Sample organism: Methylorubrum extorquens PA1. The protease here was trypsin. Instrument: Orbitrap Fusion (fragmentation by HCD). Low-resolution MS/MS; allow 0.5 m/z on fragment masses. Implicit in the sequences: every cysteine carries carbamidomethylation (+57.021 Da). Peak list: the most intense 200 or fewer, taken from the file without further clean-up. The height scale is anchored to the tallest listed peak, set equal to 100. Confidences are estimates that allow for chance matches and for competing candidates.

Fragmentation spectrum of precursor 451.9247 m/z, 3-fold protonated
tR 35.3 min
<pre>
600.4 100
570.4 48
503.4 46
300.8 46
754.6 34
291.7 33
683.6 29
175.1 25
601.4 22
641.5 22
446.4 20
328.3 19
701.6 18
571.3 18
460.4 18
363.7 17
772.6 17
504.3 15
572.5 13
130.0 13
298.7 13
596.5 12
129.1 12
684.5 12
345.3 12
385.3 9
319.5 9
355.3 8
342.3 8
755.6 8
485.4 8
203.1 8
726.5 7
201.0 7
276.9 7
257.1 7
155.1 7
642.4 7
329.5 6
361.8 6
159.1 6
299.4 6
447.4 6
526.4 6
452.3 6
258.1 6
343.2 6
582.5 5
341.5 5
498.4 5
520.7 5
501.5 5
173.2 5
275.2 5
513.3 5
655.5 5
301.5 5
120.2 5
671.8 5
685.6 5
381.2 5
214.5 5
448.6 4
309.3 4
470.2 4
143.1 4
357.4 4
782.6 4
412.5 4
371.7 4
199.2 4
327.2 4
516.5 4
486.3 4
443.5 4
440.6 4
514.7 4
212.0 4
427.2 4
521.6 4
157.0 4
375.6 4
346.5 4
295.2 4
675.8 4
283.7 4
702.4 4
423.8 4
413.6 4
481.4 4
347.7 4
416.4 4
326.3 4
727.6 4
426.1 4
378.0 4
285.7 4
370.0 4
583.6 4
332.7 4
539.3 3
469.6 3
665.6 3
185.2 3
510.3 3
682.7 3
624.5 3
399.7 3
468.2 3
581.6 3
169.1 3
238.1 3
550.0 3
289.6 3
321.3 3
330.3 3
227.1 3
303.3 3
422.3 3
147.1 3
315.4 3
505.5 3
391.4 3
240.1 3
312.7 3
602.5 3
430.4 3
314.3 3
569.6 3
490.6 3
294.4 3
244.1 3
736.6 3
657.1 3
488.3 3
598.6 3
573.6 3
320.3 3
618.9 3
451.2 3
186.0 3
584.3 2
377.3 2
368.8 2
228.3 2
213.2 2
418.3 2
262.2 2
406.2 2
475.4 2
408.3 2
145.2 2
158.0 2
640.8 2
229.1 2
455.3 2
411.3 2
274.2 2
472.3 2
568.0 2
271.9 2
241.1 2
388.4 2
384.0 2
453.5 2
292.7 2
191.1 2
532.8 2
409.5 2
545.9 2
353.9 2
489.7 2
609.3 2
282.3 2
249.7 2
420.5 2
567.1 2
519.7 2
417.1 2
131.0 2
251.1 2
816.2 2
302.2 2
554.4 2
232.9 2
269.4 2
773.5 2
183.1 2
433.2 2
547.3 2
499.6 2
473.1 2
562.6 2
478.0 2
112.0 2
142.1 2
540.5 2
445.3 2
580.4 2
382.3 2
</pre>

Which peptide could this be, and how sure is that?
GQRLDIAPGTAVR [99%]

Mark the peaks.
{"175.1": "y_1", "274.2": "y_2", "300.8": "y_6^2", "328.3": "y_3-NH3", "342.3": "b_3 or b_6^2", "345.3": "y_3", "446.4": "y_4", "447.4": "y_4 isotope", "503.4": "y_5", "504.3": "y_5 isotope", "570.4": "b_5", "571.3": "b_5 isotope", "600.4": "y_6", "601.4": "y_6 isotope", "683.6": "b_6", "684.5": "b_6 isotope", "754.6": "b_7", "755.6": "b_7 isotope"}

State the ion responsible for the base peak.
The peak at m/z 600.4 is y_6: the last 6 residues (PGTAVR), charge 1+.

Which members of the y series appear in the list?
y1, y2, y3, y4, y5 and y6.

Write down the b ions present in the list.
b5, b6 and b7.

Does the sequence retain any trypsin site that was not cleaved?
Missed after R3; count 1.